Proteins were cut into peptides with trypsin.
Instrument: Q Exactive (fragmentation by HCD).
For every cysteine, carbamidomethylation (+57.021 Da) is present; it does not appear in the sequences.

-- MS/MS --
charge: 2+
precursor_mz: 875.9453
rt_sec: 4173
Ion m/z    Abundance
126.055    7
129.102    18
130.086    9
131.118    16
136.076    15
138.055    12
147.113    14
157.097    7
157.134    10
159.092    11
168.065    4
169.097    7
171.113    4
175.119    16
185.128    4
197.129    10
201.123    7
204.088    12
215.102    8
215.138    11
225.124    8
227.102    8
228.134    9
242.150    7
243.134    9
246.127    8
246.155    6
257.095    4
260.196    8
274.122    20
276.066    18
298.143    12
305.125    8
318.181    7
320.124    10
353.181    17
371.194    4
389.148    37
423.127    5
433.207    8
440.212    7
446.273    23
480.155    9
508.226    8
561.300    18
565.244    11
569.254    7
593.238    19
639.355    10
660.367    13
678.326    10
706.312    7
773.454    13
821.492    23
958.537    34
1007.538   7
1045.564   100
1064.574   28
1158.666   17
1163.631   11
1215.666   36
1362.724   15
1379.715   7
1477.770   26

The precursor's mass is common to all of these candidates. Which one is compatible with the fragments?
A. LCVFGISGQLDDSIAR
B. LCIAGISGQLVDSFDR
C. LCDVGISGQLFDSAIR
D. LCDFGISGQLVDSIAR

(D)
Matched ions (b and y): 6 for A, 3 for B, 7 for C and 16 for D.

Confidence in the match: very strong, 99%
Fragment assignments: 1045.564 (y10); 389.148 (b3); 1215.666 (y12); 958.537 (y9); 1477.770 (y14); 446.273 (y4); 274.122 (b2); 593.238 (b5); 561.300 (y5); 276.066 (internal CD); 1158.666 (y11); 175.119 (y1); 1362.724 (y13); 660.367 (y6); 773.454 (y7); 565.244 (a5); 157.134 (internal IA-CO); 678.326 (a6); 320.124 (internal DFG); 480.155 (internal CDFG); 246.127 (a2); 433.207 (internal DFGI); 215.102 (internal VD); 242.150 (internal QL); 318.181 (internal FGI); 201.123 (internal IS); 706.312 (b6); 246.155 (y2); 185.128 (internal IA); 171.113 (internal GI)